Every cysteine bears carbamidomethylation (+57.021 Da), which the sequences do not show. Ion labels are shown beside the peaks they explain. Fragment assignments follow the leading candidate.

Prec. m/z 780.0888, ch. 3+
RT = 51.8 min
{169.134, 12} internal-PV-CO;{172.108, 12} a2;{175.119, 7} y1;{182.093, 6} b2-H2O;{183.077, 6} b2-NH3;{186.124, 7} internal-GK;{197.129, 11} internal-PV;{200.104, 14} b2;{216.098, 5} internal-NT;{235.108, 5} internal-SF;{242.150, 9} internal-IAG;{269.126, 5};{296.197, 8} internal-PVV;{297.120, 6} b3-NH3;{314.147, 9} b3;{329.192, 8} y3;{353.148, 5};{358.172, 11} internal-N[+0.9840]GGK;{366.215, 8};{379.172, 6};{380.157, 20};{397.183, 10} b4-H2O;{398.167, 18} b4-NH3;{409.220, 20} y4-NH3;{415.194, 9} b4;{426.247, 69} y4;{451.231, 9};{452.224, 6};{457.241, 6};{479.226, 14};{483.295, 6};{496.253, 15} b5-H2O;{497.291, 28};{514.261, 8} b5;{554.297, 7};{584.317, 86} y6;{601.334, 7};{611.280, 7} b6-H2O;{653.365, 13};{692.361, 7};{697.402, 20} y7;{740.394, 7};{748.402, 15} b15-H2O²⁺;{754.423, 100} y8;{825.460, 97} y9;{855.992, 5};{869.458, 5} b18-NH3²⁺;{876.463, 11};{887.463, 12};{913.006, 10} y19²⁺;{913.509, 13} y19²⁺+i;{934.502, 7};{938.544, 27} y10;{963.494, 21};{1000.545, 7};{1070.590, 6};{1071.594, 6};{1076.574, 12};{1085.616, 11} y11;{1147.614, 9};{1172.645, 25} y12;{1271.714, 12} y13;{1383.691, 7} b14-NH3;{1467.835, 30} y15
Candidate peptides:
1. QANTVN[+0.9840]GGKPVVSFIAGISAPPGR | tentative

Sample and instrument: The origin of the sample is Fusarium graminearum. Conditions of this sample: extract: stress granule-enriched fraction. Digested with trypsin. Run on Q Exactive.